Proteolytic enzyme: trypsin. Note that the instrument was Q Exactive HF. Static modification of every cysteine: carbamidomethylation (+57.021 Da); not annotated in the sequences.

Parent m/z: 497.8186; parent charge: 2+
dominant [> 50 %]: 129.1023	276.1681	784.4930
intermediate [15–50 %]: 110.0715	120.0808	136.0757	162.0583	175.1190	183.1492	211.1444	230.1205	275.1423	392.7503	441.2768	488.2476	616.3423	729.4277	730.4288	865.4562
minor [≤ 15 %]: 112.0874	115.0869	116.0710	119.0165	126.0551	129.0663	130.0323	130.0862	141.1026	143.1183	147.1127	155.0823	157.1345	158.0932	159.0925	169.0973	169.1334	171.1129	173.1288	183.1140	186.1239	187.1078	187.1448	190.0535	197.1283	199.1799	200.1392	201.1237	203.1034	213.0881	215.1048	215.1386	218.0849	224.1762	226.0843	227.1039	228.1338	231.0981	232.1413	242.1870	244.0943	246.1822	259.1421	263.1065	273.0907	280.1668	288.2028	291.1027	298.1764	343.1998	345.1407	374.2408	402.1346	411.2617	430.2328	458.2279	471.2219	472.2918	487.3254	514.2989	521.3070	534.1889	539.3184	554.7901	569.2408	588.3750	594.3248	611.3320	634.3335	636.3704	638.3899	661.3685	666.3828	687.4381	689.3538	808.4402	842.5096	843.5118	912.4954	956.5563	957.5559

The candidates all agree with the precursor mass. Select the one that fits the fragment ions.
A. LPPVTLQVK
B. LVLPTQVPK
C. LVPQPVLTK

A, that is, LPPVTLQVK. b and y ions matched: 10 for A, 2 for B and 2 for C.

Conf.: very strong
Assigned peaks:
| m/z | ion |
|---|---|
| 147.1127 | y1 |
| 246.1822 | y2 |
| 374.2408 | y3 |
| 487.3254 | y4 |
| 588.3750 | y5 |
| 687.4381 | y6 |
| 784.4930 | y7 |
| 392.7503 | y7²⁺ |
| 441.2768 | y8²⁺ |
| 211.1444 | b2 |
| 129.1023 | y1-H2O |
| 130.0862 | y1-NH3 |
| 183.1492 | a2 |
| 280.1668 | internal PVT-H2O |
| 298.1764 | internal PVT |
| 343.1998 | internal TLQ |
| 411.2617 | internal PVTL |
| 539.3184 | internal PVTLQ |
| 636.3704 | internal PPVTLQ |
| 638.3899 | internal PVTLQV |